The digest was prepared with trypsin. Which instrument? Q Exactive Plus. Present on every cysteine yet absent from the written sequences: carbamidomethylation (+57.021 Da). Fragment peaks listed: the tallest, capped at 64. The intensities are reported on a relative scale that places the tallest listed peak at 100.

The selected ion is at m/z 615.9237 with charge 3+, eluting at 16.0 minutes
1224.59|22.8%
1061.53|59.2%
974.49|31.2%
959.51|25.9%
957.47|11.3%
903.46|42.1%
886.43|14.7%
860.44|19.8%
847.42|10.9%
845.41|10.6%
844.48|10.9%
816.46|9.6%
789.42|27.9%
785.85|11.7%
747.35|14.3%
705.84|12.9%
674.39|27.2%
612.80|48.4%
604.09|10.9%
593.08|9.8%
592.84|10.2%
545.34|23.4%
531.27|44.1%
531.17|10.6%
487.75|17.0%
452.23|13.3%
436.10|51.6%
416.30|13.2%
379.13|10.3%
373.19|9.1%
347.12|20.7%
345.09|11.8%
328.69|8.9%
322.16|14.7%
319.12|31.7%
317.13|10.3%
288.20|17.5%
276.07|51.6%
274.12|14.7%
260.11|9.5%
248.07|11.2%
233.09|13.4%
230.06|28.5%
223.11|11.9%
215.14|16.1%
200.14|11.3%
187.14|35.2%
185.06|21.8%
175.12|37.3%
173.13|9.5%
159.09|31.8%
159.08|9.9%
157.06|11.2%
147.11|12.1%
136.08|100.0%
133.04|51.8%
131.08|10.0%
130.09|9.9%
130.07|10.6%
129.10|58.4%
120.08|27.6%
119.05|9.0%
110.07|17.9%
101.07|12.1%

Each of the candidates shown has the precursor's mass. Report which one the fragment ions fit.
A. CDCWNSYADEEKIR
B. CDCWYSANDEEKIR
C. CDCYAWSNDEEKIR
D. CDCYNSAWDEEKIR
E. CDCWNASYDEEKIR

Answer B: CDCWYSANDEEKIR. Per candidate, the matched b and y ions number 13 for A, 18 for B, 12 for C, 10 for D and 12 for E.

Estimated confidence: confident
Assigned peaks: Imm-Y (136.08), y9 (1061.53), a1 (133.04), b2 (276.07), b3 (436.10), y10^2 (612.80), y9^2 (531.27), y7 (903.46), y1 (175.12), Imm-W (159.09), internal-CW-CO (319.12), y8 (974.49), y6 (789.42), y5 (674.39), y4 (545.34), y10 (1224.59), internal-CW (347.12), y2 (288.20), y8^2 (487.75), y7-NH3 (886.43), y7^2 (452.23), y3 (416.30), y11^2 (705.84), y12^2 (785.85), y8-NH3 (957.47), y3-NH3^2 (200.14), a2 (248.07), internal-SA-CO (131.08), internal-SA (159.08), y5-H2O^2 (328.69)